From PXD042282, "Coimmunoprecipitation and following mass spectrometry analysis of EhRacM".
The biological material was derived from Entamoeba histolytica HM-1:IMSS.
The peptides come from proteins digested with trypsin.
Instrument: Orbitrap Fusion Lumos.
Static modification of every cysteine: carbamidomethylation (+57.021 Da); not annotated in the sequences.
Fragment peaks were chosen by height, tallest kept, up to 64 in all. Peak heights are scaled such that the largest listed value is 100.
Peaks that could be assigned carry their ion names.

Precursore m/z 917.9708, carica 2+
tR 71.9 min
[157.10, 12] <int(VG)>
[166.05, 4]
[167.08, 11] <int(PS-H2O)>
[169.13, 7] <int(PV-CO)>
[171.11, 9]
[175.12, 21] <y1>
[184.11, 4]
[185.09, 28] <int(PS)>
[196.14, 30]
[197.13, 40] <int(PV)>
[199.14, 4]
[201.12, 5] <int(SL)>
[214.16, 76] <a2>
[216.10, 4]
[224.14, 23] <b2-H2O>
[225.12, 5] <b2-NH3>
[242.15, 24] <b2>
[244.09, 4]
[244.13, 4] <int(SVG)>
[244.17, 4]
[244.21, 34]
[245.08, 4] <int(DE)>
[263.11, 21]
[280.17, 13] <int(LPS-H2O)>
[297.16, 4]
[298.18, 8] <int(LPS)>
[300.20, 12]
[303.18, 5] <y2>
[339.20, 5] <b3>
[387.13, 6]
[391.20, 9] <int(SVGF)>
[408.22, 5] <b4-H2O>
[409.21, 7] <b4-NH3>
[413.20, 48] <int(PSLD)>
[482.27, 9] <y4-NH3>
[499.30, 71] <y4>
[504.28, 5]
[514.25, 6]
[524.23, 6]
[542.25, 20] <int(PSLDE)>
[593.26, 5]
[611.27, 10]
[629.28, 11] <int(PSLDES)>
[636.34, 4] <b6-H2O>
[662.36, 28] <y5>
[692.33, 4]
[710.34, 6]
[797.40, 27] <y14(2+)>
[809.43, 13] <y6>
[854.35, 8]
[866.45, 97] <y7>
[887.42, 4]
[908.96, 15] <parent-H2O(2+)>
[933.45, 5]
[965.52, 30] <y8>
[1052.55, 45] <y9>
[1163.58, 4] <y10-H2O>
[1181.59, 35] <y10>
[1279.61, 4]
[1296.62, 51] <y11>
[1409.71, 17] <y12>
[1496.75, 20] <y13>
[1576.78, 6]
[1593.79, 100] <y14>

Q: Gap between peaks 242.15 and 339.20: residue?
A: The gap is 97.05, which matches proline (P), residue mass 97.05.

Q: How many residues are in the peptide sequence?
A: Number of residues: 16.

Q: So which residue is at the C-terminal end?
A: Arginine, symbol R.

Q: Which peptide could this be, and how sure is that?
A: QLPSLDESVGFYPVQR (confident)